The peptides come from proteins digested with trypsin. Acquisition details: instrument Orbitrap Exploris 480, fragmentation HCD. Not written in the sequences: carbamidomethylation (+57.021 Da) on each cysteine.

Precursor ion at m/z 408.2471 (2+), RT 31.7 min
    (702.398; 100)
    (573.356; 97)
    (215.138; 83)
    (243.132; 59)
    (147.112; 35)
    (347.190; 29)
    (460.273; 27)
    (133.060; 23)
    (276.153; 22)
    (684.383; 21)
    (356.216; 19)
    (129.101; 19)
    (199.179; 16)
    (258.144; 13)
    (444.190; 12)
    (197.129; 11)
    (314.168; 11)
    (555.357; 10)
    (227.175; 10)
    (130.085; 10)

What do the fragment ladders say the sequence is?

Neutral precursor mass: 814.480 Da, from m/z 408.2471 at charge 2+.

y series, reading in from the C-terminus, initial value water plus a proton (19.018):
y1 147.112: +128.094 = K
y2 276.153: +129.041 = E
y3 347.190: +71.037 = A
y4 460.273: +113.083 = L/I
y5 573.356: +113.083 = L/I
y6 702.398: +129.042 = E
Last y ion to MH+: 113.09 = L/I

b series from the N-terminal end, starting value H+ (1.007):
b2 243.132: +242.125 = a gap that could be E + L/I, or K + N
b3 356.216: +113.084 = L/I

The matched peptide reads IELLAEK and has a calculated mass of 814.480 Da. Telling L from I takes more than these masses.

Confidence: confident
Fragment assignments: 129.10 [y1-H2O]; 130.09 [y1-NH3]; 147.11 [y1]; 199.18 [internal LL-CO]; 215.14 [a2]; 227.18 [internal LL]; 243.13 [b2]; 258.14 [y2-H2O]; 276.15 [y2]; 314.17 [internal LAE]; 347.19 [y3]; 356.22 [b3]; 460.27 [y4]; 573.36 [y5]; 684.38 [y6-H2O]; 702.40 [y6]